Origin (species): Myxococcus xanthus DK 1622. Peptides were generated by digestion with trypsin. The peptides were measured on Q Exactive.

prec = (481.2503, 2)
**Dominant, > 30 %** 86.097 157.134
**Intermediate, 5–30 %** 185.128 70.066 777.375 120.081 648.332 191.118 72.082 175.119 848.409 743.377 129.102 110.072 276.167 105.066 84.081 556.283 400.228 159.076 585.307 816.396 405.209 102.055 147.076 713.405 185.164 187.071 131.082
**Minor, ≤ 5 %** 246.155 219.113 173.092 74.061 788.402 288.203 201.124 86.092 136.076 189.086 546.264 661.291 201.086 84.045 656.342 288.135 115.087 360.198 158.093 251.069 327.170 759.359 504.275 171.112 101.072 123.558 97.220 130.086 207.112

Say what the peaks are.
y1 (175.119), y2 (276.167), y3 (405.209), y4 (504.275), y6 (648.332), y7 (777.375), y8 (848.409), b2 (185.128), y1-NH3 (158.093), y7-H2O (759.359), a2 (157.134), int. EG-CO (159.076), int. AE-CO (173.092), int. EG (187.071), int. AE (201.086), immonium V (72.082), immonium T (74.061), immonium E-H2O (84.045), immonium L/I (86.097), immonium E (102.055)

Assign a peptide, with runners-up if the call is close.
LAEGSVETR
Confidence in the match: 0.99